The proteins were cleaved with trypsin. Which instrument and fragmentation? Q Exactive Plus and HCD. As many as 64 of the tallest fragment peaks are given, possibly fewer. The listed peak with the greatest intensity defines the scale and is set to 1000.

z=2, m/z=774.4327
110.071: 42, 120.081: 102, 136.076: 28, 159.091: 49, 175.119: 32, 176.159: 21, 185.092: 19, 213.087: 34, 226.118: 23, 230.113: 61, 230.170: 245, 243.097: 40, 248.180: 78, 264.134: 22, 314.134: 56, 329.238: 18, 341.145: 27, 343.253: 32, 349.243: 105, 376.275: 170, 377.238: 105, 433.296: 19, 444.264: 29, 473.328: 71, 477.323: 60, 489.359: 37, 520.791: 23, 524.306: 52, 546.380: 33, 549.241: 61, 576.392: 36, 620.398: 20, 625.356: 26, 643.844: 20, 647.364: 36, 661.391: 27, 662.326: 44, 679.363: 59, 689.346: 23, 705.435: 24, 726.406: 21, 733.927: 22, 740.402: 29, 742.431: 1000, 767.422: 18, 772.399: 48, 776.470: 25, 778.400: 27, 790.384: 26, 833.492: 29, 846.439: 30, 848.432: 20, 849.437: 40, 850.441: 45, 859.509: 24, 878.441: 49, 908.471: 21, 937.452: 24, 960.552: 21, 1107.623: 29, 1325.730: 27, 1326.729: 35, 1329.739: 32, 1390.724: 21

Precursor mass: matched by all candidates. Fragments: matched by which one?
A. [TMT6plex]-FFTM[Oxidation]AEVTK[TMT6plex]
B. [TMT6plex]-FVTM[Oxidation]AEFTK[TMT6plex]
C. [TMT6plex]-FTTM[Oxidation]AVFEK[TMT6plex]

[TMT6plex]-FFTM[Oxidation]AEVTK[TMT6plex], choice A. b and y ions that find a matching peak: 8 for A, 3 for B and 2 for C.

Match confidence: 0.99
Annotated peaks: 120.081: imm F, 230.170: intact tag, 349.243: a1, 376.275: y1, 377.238: b1, 477.323: y2, 524.306: b2, 576.392: y3, 625.356: b3, 705.435: y4, 742.431: precursor-CH4SO++, 776.470: y5, 859.509: y6-CH4SO, 908.471: b6-CH4SO, 960.552: y7-CH4SO, 1107.623: y8-CH4SO